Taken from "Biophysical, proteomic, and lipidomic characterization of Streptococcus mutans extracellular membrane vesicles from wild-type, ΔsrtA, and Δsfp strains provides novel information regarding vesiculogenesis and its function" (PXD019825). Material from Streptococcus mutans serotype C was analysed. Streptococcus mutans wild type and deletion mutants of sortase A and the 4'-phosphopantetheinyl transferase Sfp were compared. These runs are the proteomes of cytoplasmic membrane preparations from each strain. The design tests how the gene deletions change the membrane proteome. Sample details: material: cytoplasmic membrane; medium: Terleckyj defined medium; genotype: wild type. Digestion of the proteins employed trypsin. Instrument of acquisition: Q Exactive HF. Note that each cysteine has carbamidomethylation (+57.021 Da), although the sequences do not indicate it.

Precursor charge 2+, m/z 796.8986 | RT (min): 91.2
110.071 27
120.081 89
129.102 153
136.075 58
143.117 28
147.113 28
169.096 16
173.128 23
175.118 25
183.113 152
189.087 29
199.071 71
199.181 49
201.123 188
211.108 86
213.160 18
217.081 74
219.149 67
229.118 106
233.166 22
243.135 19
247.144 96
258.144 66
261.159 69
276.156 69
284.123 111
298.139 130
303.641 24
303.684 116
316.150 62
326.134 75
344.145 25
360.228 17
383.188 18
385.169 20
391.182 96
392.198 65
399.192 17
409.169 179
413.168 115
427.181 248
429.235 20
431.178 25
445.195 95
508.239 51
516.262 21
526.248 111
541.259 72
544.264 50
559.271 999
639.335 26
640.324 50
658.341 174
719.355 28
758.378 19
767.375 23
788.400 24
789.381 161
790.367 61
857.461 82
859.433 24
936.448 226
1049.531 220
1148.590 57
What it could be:
  EVDTVLFMVPADEK (prob. 99%)
Modifications: none
Molecular formula: C71H113N15O24S
Calculated monoisotopic mass: 1591.7804 Da
Matched intensity: 74%
Bonds covered: 11 of 13
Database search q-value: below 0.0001
From protein: GTPase Era (era, P37214)
Protein positions: 84-97
Order not shown by the fragments: E1-V2, P10-A11
Annotation:
110.071 27 ?
120.081 89 Imm-F
129.102 153 y1-H2O
136.075 58 ?
143.117 28 ?
147.113 28 y1
169.096 16 PA internal
173.128 23 ?
175.118 25 ?
183.113 152 ?
189.087 29 DT-CO internal
199.071 71 DT-H2O internal
199.181 49 ?
201.123 188 a2
211.108 86 b2-H2O
213.160 18 VL internal
217.081 74 DT internal
219.149 67 ?
229.118 106 b2
233.166 22 LF-CO internal
243.135 19 ?
247.144 96 ?
258.144 66 y2-H2O
261.159 69 LF internal
276.156 69 y2
284.123 111 PAD internal
298.139 130 ?
303.641 24 ?
303.684 116 ?
316.150 62 a3
326.134 75 b3-H2O
344.145 25 b3
360.228 17 VLF internal
383.188 18 ?
385.169 20 ?
391.182 96 y3
392.198 65 LFM internal
399.192 17 ?
409.169 179 ?
413.168 115 PADE internal
427.181 248 b4-H2O
429.235 20 DTVL internal
431.178 25 ?
445.195 95 b4
508.239 51 ?
516.262 21 y9-H2O 2+
526.248 111 b5-H2O
541.259 72 y5-H2O
544.264 50 b5
559.271 999 y5
639.335 26 b6-H2O
640.324 50 y6-H2O
658.341 174 y6
719.355 28 ?
758.378 19 ?
767.375 23 ?
788.400 24 ?
789.381 161 y7
790.367 61 ?
857.461 82 ?
859.433 24 ?
936.448 226 y8
1049.531 220 y9
1148.590 57 ?